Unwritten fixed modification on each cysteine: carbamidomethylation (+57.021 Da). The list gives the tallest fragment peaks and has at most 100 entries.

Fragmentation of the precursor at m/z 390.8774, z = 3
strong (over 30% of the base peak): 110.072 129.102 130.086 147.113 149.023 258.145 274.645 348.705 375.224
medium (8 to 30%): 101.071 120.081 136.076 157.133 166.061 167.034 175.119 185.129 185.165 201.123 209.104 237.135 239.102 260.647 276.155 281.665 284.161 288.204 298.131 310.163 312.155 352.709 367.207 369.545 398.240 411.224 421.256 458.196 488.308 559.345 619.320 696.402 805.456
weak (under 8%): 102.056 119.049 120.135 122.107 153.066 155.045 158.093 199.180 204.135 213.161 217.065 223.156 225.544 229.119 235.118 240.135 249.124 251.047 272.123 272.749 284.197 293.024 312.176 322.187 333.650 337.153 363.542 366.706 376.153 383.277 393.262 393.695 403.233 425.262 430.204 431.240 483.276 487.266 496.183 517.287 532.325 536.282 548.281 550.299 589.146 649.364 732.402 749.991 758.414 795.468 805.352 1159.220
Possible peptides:
1. M[Oxidation]DLVHALVEK (confidence 99%)
Mods: oxidation on M1
Precursor mass error: -0.9 ppm
Neutral mass: 1169.610 Da
Fragment ions: 110.072 is imm(H), 129.102 is y1-H2O, 147.113 is y1, 130.086 is y1-NH3, 348.705 is y6++, 258.145 is y2-H2O, 375.224 is y3, 559.345 is y5, 398.240 is y7++, 276.155 is y2, 369.545 is p-CH4SO+++, 488.308 is y4, 696.402 is y6, 312.155 is b3-CH4SO, 411.224 is b4-CH4SO, 619.320 is b6-CH4SO, 421.256 is int. LVHA, 102.056 is imm(E), 732.402 is b7-CH4SO, 548.281 is b5-CH4SO, 322.187 is int. HAL, 376.153 is b3, 795.468 is y7, 284.197 is int. ALV

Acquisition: Sample conditions: organism: Arabidopsis thaliana; strain: Col-0; material: purified chloroplasts from rosette leaves; time: about 9 weeks after sowing; medium: potting mix, short day (10 h light); extract: PreOmics iST lysis, S-trap tryptic digest. For digestion, trypsin was used. Recorded with HCD fragmentation (instrument: Q Exactive HF).